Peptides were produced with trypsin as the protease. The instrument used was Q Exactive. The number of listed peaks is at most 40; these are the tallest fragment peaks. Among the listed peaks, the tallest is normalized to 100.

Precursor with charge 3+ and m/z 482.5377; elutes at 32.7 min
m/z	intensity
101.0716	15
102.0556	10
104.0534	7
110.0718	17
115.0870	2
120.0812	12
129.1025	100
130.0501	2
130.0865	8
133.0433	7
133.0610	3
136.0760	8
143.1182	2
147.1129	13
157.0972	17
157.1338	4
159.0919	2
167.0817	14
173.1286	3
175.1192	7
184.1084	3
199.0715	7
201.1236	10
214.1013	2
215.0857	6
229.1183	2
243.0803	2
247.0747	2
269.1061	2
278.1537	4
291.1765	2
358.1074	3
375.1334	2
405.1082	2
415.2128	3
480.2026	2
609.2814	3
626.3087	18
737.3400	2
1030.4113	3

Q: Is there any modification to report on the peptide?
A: Yes. What should be reported: carbamidomethylation on C6.

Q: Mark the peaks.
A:
m/z 101.0716: imm Q
m/z 102.0556: imm E
m/z 104.0534: imm M
m/z 110.0718: imm H
m/z 129.1025: a2
m/z 130.0865: y1-17
m/z 133.0433: imm C(cam)
m/z 147.1129: y1
m/z 157.0972: b2
m/z 247.0747: int. MD
m/z 269.1061: int. HM
m/z 278.1537: y2
m/z 375.1334: int. QMD
m/z 405.1082: int. DC[Carbamidomethyl]E
m/z 415.2128: y3
m/z 480.2026: int. PNHM
m/z 609.2814: y5-17
m/z 626.3087: y5
m/z 737.3400: y6-18
m/z 1030.4113: y8

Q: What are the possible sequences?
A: GVQMDC[Carbamidomethyl]EPNHMK
Conf.: 0.99

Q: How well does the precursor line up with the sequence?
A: The calculated m/z comes out at 482.5372, for an error of +1.1 ppm.

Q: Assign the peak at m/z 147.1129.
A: That peak, m/z 147.1129, is y1: the last residue (K), charge 1+.